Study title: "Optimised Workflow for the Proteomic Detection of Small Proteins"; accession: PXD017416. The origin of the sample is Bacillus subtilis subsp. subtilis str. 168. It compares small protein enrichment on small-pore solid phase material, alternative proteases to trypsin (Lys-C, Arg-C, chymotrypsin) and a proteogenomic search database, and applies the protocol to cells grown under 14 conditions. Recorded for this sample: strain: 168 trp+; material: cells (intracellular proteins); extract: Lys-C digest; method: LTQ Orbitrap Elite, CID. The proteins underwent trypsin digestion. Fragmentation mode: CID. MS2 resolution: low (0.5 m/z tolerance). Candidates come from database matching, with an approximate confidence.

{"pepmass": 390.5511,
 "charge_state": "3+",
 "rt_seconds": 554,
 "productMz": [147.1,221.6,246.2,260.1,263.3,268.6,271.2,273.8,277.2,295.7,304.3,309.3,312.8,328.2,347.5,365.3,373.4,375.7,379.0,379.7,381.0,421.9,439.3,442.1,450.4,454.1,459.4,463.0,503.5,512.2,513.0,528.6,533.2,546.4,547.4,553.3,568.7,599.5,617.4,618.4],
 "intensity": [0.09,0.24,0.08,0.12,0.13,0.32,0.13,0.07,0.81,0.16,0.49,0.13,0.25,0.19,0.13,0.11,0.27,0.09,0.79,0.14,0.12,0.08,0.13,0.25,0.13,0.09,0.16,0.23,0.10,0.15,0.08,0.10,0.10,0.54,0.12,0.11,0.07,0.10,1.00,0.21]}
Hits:
#1 NRGPQASNVVK [confident]
Modifications: none
Chemical formula: C48H84N18O16
Calculated monoisotopic mass: 1168.6313 Da
Explained intensity: 56%
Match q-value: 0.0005
Organism: Bacillus subtilis
Cleavage: one end was not made by the enzyme
Stretches of unproven order: N8-V9
Ion assignments:
mz,ion
147.1,y1 +K
246.2,y2 +V
459.4,y4 +NV
546.4,y5 +S
273.8,y5(2+)
617.4,y6 +A
309.3,y6(2+)
373.4,y7(2+) +Q
421.9,y8(2+) +P
450.4,y9(2+) +G
528.6,y10(2+) +R
271.2,b2 +NR
328.2,b3 +G
553.3,b5 +PQ
277.2,b5(2+)
312.8,b6(2+) +A
463.0,b9(2+) +SNV
512.2,b10(2+) +V
547.4,y5 13C
618.4,y6 13C